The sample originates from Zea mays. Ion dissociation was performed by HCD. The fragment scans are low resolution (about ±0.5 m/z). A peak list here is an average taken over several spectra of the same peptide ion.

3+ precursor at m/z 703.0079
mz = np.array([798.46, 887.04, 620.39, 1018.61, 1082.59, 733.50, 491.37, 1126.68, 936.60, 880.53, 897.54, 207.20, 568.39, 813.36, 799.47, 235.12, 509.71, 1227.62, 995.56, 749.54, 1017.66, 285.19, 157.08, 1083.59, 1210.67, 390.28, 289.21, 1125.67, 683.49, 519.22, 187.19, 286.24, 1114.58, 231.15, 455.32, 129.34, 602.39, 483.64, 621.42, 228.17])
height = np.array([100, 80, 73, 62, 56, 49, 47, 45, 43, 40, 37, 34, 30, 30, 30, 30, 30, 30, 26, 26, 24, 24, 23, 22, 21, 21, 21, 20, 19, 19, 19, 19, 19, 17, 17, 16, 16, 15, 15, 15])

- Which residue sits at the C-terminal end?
  It is arginine (R).

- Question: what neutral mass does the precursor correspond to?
  The neutral mass is 2106.002 Da, from (m/z − 1.00728) × 3.

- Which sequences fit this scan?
  HFLGIDDVQSDFLETTGGR
Confidence in the match: 99%
Also possible: none close

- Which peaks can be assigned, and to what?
  b4++ = 228.17 | b2+ = 285.19 | y3+ = 289.21 | y4+ = 390.28 | b4+ = 455.32 | y5+ = 491.37 | b5+ = 568.39 | y6-H2O+ = 602.39 | y6+ = 620.39 | y6+ iso1 = 621.42 | b6+ = 683.49 | y7+ = 733.50 | b7+ = 798.46 | b7+ iso1 = 799.47 | y8+ = 880.53 | b8+ = 897.54 | y9+ = 995.56 | y10+ = 1082.59 | y10+ iso1 = 1083.59 | y11+ = 1210.67 | b11+ = 1227.62